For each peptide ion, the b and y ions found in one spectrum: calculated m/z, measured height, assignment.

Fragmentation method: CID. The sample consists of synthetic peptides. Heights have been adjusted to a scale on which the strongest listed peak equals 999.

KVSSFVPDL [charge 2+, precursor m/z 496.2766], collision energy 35
247.129	10	y2
344.182	869	y3
373.216	20	b7^2
402.235	10	b4
430.729	40	b8^2
443.250	90	y4
549.303	70	b5
590.318	20	y5
648.372	999	b6
677.350	30	y6
745.424	10	b7
764.383	10	y7
860.451	80	b8

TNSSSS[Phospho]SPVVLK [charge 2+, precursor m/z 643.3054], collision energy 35
216.098	370	b2
260.197	619	y2
303.130	210	b3
359.265	470	y3
390.162	240	b4
405.212	100	y7^2
448.728	60	y8^2
458.334	90	y4
477.194	230	b5
492.244	180	y9^2
535.760	519	y10^2
555.386	639	y5
592.782	220	y11^2
644.192	10	b6
731.224	70	b7
809.417	310	y7
828.277	40	b8
896.449	390	y8
927.346	70	b9
983.481	569	y9
1026.414	210	b10
1070.513	999	y10
1139.498	250	b11

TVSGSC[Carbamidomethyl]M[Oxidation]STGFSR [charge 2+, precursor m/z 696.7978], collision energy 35
262.151	50	y2
288.155	20	b3
409.219	30	y3
466.241	80	y4
481.197	20	y8^2
524.713	30	y9^2
553.224	20	y10^2
567.289	40	y5
596.740	999	y11^2
646.274	20	y12^2
654.321	70	y6
801.356	50	y7
826.307	10	b8
927.355	10	b9
961.387	80	y8
1048.419	40	y9
1105.440	90	y10
1131.445	30	b11
1192.472	200	y11

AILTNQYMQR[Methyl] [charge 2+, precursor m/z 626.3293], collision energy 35
185.128	30	b2
189.135	80	y1
298.213	70	b3
317.193	70	y2
399.260	90	b4
427.203	40	y6^2
448.234	150	y3
477.727	110	y7^2
513.303	130	b5
534.269	999	y8^2
590.811	70	y9^2
611.297	250	y4
641.362	60	b6
739.356	150	y5
804.425	50	b7
853.398	270	y6
935.466	30	b8
954.446	380	y7
1063.524	90	b9
1067.530	130	y8

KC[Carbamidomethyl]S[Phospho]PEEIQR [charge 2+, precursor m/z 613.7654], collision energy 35
175.119	20	y1
289.133	110	b2
303.178	60	y2
341.617	50	b5^2
386.203	20	y6^2
416.262	150	y3
456.131	60	b3
545.304	110	y4
549.718	170	y8^2
674.347	10	y5
682.227	40	b5
771.400	999	y6
811.269	60	b6
924.353	40	b7
938.398	80	y7
1052.412	40	b8
1098.429	60	y8

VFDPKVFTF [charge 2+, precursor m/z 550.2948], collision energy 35
166.086	60	y1
247.144	340	b2
267.134	80	y2
362.171	340	b3
414.202	30	y3
427.226	50	y7^2
459.224	50	b4
467.755	100	b8^2
500.761	50	y8^2
587.319	20	b5
641.366	20	y5
686.387	50	b6
738.419	609	y6
833.456	120	b7
853.445	999	y7
934.503	240	b8
1000.514	70	y8